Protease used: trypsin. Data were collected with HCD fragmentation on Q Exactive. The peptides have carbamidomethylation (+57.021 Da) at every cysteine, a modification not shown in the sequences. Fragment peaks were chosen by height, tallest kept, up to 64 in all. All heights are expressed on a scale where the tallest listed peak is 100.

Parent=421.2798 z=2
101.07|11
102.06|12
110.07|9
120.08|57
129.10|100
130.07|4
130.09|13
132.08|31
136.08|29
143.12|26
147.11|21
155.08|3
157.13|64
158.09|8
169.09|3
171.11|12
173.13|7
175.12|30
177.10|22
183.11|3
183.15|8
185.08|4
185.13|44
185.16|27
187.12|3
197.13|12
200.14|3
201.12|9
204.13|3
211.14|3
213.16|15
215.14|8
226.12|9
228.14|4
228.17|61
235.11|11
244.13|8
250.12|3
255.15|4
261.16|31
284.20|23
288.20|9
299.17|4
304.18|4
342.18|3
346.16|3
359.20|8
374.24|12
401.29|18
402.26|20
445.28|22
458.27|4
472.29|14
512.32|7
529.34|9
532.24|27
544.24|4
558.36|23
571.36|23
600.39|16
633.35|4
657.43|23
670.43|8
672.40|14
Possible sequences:
  ALVIAINK, 99%
PTMs: none | Bond coverage: 6 of 7 | Neutral mass: 840.545 Da | Order taken from the database: A1-L2
Peak labels: 129.10: y(1)-H2O; 130.09: y(1)-NH3; 147.11: y(1); 157.13: a(2); 185.13: b(2); 244.13: y(2)-NH3; 261.16: y(2); 284.20: b(3); 299.17: internal-AIN; 374.24: y(3); 445.28: y(4); 558.36: y(5); 657.43: y(6)